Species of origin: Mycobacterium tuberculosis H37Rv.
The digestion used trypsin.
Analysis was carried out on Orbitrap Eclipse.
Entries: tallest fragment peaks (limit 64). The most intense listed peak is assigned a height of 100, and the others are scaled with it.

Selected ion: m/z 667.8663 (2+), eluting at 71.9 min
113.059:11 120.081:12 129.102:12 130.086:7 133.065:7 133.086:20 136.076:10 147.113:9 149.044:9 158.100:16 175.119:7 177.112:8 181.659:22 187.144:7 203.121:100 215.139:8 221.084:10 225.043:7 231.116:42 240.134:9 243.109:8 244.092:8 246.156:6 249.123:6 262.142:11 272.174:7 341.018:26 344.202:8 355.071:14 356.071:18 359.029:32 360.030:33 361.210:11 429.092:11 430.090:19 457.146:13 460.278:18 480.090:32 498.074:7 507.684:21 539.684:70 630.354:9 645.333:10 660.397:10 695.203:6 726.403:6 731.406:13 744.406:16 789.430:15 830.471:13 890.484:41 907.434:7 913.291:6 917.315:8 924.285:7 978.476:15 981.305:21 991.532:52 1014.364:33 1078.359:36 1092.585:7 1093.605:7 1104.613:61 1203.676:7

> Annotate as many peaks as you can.
129.102 = y1-H2O | 130.086 = y1-NH3 | 147.113 = y1 | 203.121 = a2 | 231.116 = b2 | 262.142 = y2 | 344.202 = b3 | 361.210 = y3 | 460.278 = y4 | 660.397 = y6 | 789.430 = y7 | 890.484 = y8 | 991.532 = y9 | 1104.613 = y10 | 1203.676 = y11

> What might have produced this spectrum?
1. MVLTTETVVVDK [firm, 99%]

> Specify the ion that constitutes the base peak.
m/z 203.121 corresponds to a2, i.e. the first 2 residues (MV), charge 1+, minus CO.

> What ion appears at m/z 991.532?
m/z 991.532 represents y9, namely the last 9 residues (TTETVVVDK), charge 1+.